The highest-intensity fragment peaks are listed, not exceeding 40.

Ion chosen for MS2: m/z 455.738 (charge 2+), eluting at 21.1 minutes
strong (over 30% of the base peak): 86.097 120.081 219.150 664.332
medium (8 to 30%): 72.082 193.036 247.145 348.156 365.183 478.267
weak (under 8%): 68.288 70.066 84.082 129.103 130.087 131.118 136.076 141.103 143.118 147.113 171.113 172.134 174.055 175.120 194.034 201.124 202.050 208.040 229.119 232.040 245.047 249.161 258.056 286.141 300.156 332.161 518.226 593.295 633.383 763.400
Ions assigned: [(147.113, "y1"), (365.183, "y2"), (478.267, "y3"), (593.295, "y4"), (664.332, "y5"), (763.400, "y6"), (247.145, "b2"), (129.103, "y1-18"), (130.087, "y1-17"), (348.156, "y2-17"), (219.150, "a2"), (143.118, "int. VA-28"), (171.113, "int. VA"), (201.124, "int. DL-28"), (229.119, "int. DL"), (286.141, "int. VAD"), (300.156, "int. ADL"), (332.161, "int. LW(diox)"), (518.226, "int. ADLW(diox)"), (72.082, "immonium V"), (84.082, "immonium K-17"), (86.097, "immonium L/I"), (120.081, "immonium F")]
Matches:
* FVADLW(diox)K [0.90]
Chemical formula: C44H63N9O12
Theoretical neutral mass: 909.4596 Da
Explained intensity: 86%
Bonds covered: 6 of 6
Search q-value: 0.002
Protein's organism: Homo sapiens
Measured neutral mass: 909.461 Da

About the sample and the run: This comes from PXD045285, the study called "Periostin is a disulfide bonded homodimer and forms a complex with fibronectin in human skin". Sample organism: Homo sapiens. The sample: material: skin; fraction: lower gel band. Digestion was done with trypsin. Recorded with HCD fragmentation (instrument: Orbitrap Eclipse).